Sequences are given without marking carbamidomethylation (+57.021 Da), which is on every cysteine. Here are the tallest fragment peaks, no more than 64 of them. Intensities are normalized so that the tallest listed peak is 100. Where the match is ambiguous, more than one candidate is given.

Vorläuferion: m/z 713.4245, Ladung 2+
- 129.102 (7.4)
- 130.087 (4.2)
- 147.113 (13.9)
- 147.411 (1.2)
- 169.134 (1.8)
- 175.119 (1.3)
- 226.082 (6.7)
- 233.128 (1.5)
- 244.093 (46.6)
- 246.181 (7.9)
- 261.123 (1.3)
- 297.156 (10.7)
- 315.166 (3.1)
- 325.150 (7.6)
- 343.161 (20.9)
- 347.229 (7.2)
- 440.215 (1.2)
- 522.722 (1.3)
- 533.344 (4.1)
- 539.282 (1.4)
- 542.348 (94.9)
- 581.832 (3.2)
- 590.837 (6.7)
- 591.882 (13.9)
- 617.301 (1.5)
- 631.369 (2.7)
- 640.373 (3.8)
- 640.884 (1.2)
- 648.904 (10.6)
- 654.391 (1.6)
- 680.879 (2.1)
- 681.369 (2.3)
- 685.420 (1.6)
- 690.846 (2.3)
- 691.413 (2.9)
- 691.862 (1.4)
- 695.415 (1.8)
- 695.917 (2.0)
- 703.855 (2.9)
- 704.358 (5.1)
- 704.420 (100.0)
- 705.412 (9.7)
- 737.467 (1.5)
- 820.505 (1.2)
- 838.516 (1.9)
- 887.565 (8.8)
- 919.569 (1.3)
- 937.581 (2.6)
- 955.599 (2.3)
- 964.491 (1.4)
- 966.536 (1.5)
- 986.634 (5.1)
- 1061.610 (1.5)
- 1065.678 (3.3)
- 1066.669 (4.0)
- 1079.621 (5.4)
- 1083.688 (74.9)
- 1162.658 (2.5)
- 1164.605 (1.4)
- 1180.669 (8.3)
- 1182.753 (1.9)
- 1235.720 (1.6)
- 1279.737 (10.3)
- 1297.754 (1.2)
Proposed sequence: ENVPVGTRLLTVK (0.99)
Modifications: none
Error: -0.5 ppm
Bonds covered: 9 of 12
Measured neutral mass: 1424.834 Da
Order not shown by the fragments: G6-L9
Peak assignments:
129.102 → y1-H2O
130.087 → y1-NH3
147.113 → y1
226.082 → b2-H2O
244.093 → b2
246.181 → y2
315.166 → a3
325.150 → b3-H2O
343.161 → b3
347.229 → y3
440.215 → b4
533.344 → y10-H2O^2+
539.282 → b5
542.348 → y10^2+
581.832 → b11-H2O^2+
590.837 → b11^2+
591.882 → y11^2+
631.369 → b12-H2O^2+
640.373 → b12^2+
648.904 → y12^2+
704.420 → precursor-H2O^2+
887.565 → y8
966.536 → b9
986.634 → y9
1061.610 → b10-H2O
1065.678 → y10-H2O
1066.669 → y10-NH3
1079.621 → b10
1083.688 → y10
1162.658 → b11-H2O
1180.669 → b11
1182.753 → y11
1279.737 → b12

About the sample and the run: Recorded for this sample: run type: standard. Precursor fragmentation: HCD. These are synthetic peptides, not a digest.